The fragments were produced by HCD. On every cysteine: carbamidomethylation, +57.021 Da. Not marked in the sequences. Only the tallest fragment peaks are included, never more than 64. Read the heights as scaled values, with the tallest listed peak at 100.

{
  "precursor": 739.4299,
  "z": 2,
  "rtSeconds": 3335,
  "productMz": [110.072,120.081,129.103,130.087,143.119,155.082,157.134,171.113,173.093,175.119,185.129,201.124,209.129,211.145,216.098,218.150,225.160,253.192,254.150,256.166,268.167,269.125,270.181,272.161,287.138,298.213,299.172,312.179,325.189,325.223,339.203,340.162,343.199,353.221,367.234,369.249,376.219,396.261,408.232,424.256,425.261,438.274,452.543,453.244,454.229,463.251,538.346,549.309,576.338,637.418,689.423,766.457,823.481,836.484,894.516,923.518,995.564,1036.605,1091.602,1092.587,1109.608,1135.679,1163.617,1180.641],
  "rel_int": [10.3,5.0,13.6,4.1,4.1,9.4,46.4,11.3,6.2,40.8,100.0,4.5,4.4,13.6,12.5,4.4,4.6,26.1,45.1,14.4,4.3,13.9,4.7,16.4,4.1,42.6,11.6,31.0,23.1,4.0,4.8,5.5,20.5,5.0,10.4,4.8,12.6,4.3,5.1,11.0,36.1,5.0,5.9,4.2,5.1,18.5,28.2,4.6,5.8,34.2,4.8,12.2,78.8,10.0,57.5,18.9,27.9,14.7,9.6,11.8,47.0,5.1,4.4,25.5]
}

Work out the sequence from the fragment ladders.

Charge 2+ and m/z 739.4299 put the neutral mass of the precursor at 1476.845 Da.

y series, reading in from the C-terminus, initial value water plus a proton (19.018):
y1 175.119: +156.101 = R
y2 312.179: +137.060 = H
y3 425.261: +113.082 = L/I
y4 538.346: +113.085 = L/I
y5 637.418: +99.072 = V
y6 766.457: +129.039 = E
y7 823.481: +57.024 = G
y8 894.516: +71.035 = A
y9 995.564: +101.048 = T
y10 1109.608: +114.044 = N
y11 1180.641: +71.033 = A
Gap from the last y ion to MH+: 297.21 = an open gap

b series, N-terminal residue first, counted from a proton (1.007):
b2 185.129: +184.122 = possibly A + L/I (order not shown)
b3 298.213: +113.084 = L/I
b4 369.249: +71.036 = A

The steps fix <184.122>LANTAGEVLLHR, where a mass stands for residues that they leave open. Any L could be I.

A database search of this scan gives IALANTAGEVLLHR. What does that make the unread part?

Gap 184.122 -> IA (184.121)
The whole peptide comes to 1476.841 Da, against 1476.845 measured.

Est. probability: 0.99
Ions assigned:
y1	175.12
y2	312.18
y3	425.26
y4	538.35
y5	637.42
y6	766.46
y7	823.48
y8	894.52
y9	995.56
y10	1109.61
y11	1180.64
b2	185.13
b3	298.21
b4	369.25
y3-NH3	408.23
y10-H2O	1091.60
y10-NH3	1092.59
y11-NH3	1163.62
a2	157.13
internal TA-H2O	155.08
internal TA	173.09
internal NT	216.10
internal ALA	256.17
internal LAN	299.17
immonium H	110.07